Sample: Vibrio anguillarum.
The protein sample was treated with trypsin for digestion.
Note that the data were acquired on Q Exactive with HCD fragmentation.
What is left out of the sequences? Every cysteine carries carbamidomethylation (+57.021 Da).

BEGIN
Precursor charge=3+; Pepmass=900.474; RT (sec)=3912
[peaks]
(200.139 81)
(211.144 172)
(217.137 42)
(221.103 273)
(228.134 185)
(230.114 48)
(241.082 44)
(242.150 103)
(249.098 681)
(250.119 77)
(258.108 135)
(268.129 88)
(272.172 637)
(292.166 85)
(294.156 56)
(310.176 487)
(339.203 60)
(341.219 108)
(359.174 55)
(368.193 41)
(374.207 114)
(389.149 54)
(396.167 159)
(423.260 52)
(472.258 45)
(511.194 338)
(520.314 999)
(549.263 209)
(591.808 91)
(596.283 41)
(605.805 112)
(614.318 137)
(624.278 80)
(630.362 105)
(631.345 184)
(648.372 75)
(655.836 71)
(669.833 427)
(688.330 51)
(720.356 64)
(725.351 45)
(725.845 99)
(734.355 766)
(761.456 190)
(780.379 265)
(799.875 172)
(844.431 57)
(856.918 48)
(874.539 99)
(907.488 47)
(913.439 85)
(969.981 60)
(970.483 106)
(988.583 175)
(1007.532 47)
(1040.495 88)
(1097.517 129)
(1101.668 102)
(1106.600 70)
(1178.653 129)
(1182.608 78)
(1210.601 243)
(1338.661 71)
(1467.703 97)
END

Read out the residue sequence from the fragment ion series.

The precursor ion at m/z 900.474 carries charge 3+, so its neutral mass is 2698.400 Da.

The y series goes from the C-terminus, and its starting value is water plus a proton (19.018):
y2 310.176: +291.158 = a gap that fits K + Y (order open)
y3 423.260: +113.084 = L/I
y4 520.314: +97.054 = P
y5 648.372: +128.058 = Q
y6 761.456: +113.084 = L/I
y7 874.539: +113.083 = L/I
y8 988.583: +114.044 = N
y9 1101.668: +113.085 = L/I
MH+ minus the last y ion: 1597.74 = an unread stretch

b ions read from the N-terminal end; the starting point is a proton (1.007):
b2 249.098: +248.091 = a gap that fits M(+15.99) + T (order open)
b3 396.167: +147.069 = F
b4 511.194: +115.027 = D
b5 624.278: +113.084 = L/I
b6 780.379: +156.101 = R
b8 1040.495: +260.116 = a gap that fits L/I + M(+15.99), or P + Y (order open)
b9 1097.517: +57.022 = G
b10 1210.601: +113.084 = L/I
b11 1338.661: +128.060 = Q
b12 1467.703: +129.042 = E

Across the two ladders, b 1467.703 to the complement of y 1101.668: 131.04 = M

Result: <248.091>FDLR<260.116>GLQEMLNLLQPL<291.158>, incomplete where a mass is shown. Leu and Ile weigh the same, so both are written L.

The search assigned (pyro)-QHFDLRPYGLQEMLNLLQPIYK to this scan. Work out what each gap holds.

248.091 Da is (pyro)-QH, whose residues add up to 248.091.
260.116 Da is PY, whose residues add up to 260.116.
291.158 Da is YK, whose residues add up to 291.158.
Calculated mass 2698.394 Da; observed 2698.400 Da.

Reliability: high, 99%
Fragment matches:
- 200.139: internal LN-CO
- 211.144: internal PI
- 221.103: a2
- 228.134: internal LN
- 230.114: internal QE-CO
- 242.150: internal LQ
- 249.098: b2
- 258.108: internal QE
- 292.166: y2-H2O
- 310.176: y2
- 339.203: internal LQP
- 341.219: internal LNL
- 359.174: internal MLN
- 374.207: internal PIY
- 389.149: internal QEM
- 396.167: b3
- 423.260: y3
- 472.258: internal MLNL
- 511.194: b4
- 520.314: y4
- 549.263: b9^2
- 596.283: a5
- 605.805: b10^2
- 624.278: b5
- 631.345: y5-NH3
- 648.372: y5
- 669.833: b11^2
- 688.330: internal PYGLQE
- 725.351: b12-H2O^2
- 725.845: b12-NH3^2
- 734.355: b12^2
- 761.456: y6
- 780.379: b6
- 799.875: b13^2
- 874.539: y7
- 913.439: b15^2
- 969.981: b16^2
- 970.483: b16^2 iso1
- 988.583: y8
- 1040.495: b8
- 1097.517: b9
- 1101.668: y9
- 1182.608: a10
- 1210.601: b10
- 1338.661: b11
- 1467.703: b12